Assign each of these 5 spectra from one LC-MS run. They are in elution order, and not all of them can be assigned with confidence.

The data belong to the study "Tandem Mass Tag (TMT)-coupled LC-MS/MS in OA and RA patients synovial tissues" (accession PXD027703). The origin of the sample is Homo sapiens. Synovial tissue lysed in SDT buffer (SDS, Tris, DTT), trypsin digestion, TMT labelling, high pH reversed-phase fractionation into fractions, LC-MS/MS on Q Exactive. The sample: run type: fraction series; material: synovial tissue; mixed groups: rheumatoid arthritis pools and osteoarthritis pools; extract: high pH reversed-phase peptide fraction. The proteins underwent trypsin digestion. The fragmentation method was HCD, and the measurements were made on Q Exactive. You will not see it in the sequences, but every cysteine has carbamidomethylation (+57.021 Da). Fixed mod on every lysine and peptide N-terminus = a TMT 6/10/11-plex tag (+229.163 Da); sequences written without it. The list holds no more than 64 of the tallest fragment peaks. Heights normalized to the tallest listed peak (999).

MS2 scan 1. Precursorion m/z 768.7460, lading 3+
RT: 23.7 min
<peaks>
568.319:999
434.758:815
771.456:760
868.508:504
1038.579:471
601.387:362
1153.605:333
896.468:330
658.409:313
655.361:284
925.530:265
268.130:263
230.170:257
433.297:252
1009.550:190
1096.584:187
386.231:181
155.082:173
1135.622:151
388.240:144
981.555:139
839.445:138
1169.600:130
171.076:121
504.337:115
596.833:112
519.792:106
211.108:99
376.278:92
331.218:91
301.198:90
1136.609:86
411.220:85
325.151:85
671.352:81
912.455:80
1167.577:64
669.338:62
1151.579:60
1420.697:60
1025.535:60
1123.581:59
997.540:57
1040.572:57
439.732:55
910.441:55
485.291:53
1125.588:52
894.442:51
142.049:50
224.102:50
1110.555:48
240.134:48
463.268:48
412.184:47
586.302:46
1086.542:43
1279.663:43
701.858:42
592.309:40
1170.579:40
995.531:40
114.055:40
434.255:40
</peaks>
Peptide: TGPP[Oxidation]GPSGISGP[Oxidation]P[Oxidation]GPP[Oxidation]GPAGK
Est. probability: 70%
Ion assignments: 155.08 is internal-GP, 171.08 is internal-P[Oxidation]G, 211.11 is internal-PP[Oxidation], 230.17 is cleaved tag, 268.13 is internal-GPP[Oxidation], 301.20 is y4(2+), 325.15 is internal-GPP[Oxidation]G, 331.22 is b1, 376.28 is y1, 386.23 is y6(2+), 388.24 is b2, 412.18 is internal-P[Oxidation]GPSG, 433.30 is y2, 434.76 is y7(2+), 463.27 is y8(2+), 485.29 is b3, 504.34 is y3, 519.79 is y9(2+), 601.39 is y4, 655.36 is b5, 658.41 is y5, 771.46 is y6, 839.45 is b7, 868.51 is y7, 896.47 is b8, 925.53 is y8, 981.56 is a9, 1009.55 is b9, 1038.58 is y9, 1096.58 is b10, 1153.61 is b11

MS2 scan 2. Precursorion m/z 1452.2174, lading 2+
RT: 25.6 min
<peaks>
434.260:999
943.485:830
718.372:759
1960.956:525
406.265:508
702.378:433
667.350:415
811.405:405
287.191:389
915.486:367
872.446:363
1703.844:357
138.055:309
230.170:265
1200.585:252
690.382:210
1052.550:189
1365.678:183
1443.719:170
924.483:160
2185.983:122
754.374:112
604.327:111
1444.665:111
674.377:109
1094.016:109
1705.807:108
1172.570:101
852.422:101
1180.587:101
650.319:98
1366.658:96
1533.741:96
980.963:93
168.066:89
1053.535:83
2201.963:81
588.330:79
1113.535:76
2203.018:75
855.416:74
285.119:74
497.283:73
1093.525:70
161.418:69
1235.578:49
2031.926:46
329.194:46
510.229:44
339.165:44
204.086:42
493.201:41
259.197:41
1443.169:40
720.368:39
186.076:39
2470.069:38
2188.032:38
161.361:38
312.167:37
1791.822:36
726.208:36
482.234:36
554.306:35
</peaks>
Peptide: GFP[Oxidation]GNPGAP[Oxidation]GSP[Oxidation]GPAGQQGAIGSP[Oxidation]GPAGPR
Est. probability: 60%
Other contenders: GFPGNP[Oxidation]GAP[Oxidation]GSP[Oxidation]GPAGQQGAIGSP[Oxidation]GPAGPR, 10%
Localization is not certain.
Ion assignments, taking the likeliest candidate: 230.17 is cleaved tag, 259.20 is a1, 285.12 is internal-P[Oxidation]GN, 287.19 is b1, 312.17 is y3-NH3, 329.19 is y3, 339.17 is internal-PGAP[Oxidation], 406.27 is a2, 434.26 is b2, 482.23 is internal-PAGQQ, 497.28 is y5, 510.23 is internal-P[Oxidation]GNPGA, 554.31 is y6, 604.33 is b4, 650.32 is y7-NH3, 667.35 is y7, 718.37 is b5, 754.37 is y8, 811.41 is y9, 852.42 is y19(2+), 855.42 is b7-NH3, 872.45 is b7, 915.49 is a8, 924.48 is y10, 943.49 is b8, 980.96 is y22(2+), 1052.55 is y12, 1093.53 is y25(2+), 1113.54 is b10, 1180.59 is y13, 1200.59 is b11, 1235.58 is y28(2+), 1365.68 is y15, 1443.72 is p-NH3(2+), 1703.84 is y19, 1705.81 is b17-H2O, 1960.96 is y22

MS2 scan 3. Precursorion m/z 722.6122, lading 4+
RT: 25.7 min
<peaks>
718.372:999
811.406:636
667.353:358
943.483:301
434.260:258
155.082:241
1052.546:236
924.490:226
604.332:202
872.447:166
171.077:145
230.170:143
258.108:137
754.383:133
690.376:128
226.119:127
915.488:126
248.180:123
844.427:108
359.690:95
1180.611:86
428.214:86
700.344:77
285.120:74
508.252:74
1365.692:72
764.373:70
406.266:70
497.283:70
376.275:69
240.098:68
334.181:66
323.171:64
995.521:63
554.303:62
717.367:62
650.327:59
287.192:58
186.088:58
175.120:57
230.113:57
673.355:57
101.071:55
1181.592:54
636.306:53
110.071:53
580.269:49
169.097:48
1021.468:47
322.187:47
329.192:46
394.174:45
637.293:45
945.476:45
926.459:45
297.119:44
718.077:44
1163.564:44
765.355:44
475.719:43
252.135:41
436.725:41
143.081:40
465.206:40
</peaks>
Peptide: GFP[Oxidation]GNPGAP[Oxidation]GSPGPAGQQGAIGSP[Oxidation]GPAGPR
Est. probability: 55%
Other contenders: GFP[Oxidation]GNPGAPGSP[Oxidation]GPAGQQGAIGSP[Oxidation]GPAGPR, 15%
Localization is not certain.
Ion assignments, taking the likeliest candidate: 101.07 is imm(Q), 143.08 is internal-P[Oxidation]G-CO, 155.08 is internal-PG, 169.10 is internal-PA, 171.08 is internal-P[Oxidation]G, 175.12 is y1, 186.09 is internal-GQ, 226.12 is internal-PGA, 230.17 is cleaved tag, 240.10 is internal-P[Oxidation]GS-H2O, 252.14 is internal-PGP, 258.11 is internal-P[Oxidation]GS, 285.12 is internal-P[Oxidation]GN, 287.19 is b1, 323.17 is internal-PGPA, 329.19 is y3, 334.18 is y7(2+), 406.27 is a2, 434.26 is b2, 497.28 is y5, 508.25 is internal-PGPAGQ, 554.30 is y6, 604.33 is b4, 650.33 is y7-NH3, 667.35 is y7, 690.38 is a5, 718.37 is b5, 754.38 is y8, 811.41 is y9, 844.43 is y19(2+), 872.45 is b7, 915.49 is a8, 924.49 is y10, 926.46 is b8-NH3, 943.48 is b8, 995.52 is y11, 1052.55 is y12, 1163.56 is y13-NH3, 1180.61 is y13, 1365.69 is y15

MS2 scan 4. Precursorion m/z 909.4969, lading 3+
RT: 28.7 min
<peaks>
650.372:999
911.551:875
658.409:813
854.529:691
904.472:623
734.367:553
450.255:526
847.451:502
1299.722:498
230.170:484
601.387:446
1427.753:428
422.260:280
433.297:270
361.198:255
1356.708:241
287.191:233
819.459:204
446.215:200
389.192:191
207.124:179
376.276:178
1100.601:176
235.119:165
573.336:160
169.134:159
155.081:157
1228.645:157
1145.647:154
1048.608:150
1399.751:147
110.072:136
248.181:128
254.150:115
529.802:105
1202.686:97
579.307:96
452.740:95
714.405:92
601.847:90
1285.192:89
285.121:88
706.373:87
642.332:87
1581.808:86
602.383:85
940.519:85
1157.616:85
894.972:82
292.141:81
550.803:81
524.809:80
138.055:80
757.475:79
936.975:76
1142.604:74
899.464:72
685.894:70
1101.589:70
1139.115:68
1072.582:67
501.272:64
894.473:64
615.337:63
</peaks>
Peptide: GYP[Oxidation]GNIGPVGAAGAPGPHGPVGPAGK
Est. probability: 70%
Ion assignments: 110.07 is imm(H), 155.08 is internal-GP, 207.12 is internal-PH-CO, 230.17 is cleaved tag, 235.12 is internal-PH, 254.15 is internal-GPV, 285.12 is internal-P[Oxidation]GN, 287.19 is b1, 292.14 is internal-GPH, 376.28 is y1, 389.19 is internal-PGPH, 422.26 is a2, 433.30 is y2, 446.22 is internal-PGPHG, 450.26 is b2, 524.81 is y9(2+), 573.34 is y10(2+), 601.39 is y4, 601.85 is y11(2+), 650.37 is y12(2+), 658.41 is y5, 685.89 is y13(2+), 706.37 is a5, 714.41 is y14(2+), 734.37 is b5, 757.48 is y6, 819.46 is a6, 847.45 is b6, 854.53 is y7, 899.46 is b18-H2O(2+), 904.47 is b7, 911.55 is y8, 936.98 is b19(2+), 940.52 is y20(2+), 1048.61 is y9, 1100.60 is b9, 1139.12 is y24(2+), 1157.62 is b10, 1202.69 is y11, 1228.65 is b11, 1299.72 is y12, 1356.71 is b13, 1399.75 is a14, 1427.75 is b14, 1581.81 is b16

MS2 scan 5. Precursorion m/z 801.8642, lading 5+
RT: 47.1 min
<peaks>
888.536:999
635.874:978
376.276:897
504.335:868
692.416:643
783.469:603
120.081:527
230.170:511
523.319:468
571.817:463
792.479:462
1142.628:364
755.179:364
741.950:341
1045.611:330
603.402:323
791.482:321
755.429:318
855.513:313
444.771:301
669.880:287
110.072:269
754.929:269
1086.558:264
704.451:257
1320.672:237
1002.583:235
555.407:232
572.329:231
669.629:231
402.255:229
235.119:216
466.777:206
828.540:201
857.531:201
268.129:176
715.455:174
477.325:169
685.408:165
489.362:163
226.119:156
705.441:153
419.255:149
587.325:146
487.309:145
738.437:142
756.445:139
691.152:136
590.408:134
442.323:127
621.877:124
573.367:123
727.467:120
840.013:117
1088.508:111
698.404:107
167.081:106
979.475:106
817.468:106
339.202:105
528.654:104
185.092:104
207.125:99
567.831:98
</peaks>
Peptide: KTDELPQLVTLPHPNLHGPEILDVPSTVQK at M+2
Est. probability: 85%
Mods: only the fixed ones
Monoisotopic mass: 4002.2762 Da
From protein: Fibronectin (FN1, P02751)
Location: 2081-2110
Taxon: Homo sapiens
Ion assignments: 110.07 is imm(H), 167.08 is internal-PS-H2O, 185.09 is internal-PS, 207.13 is internal-PH-CO, 226.12 is internal-PQ, 230.17 is cleaved tag, 235.12 is internal-PH, 339.20 is internal-LPQ, 376.28 is y1, 402.26 is b3(2+), 444.77 is y6(2+), 466.78 is b4(2+), 487.31 is y2-NH3, 504.34 is y2, 523.32 is b5(2+), 603.40 is y3, 635.87 is b7(2+), 692.42 is b8(2+), 704.45 is y4, 741.95 is b9(2+), 783.47 is b10-H2O(2+), 791.48 is y5, 792.48 is b10(2+), 840.01 is b11-H2O(2+), 888.54 is y6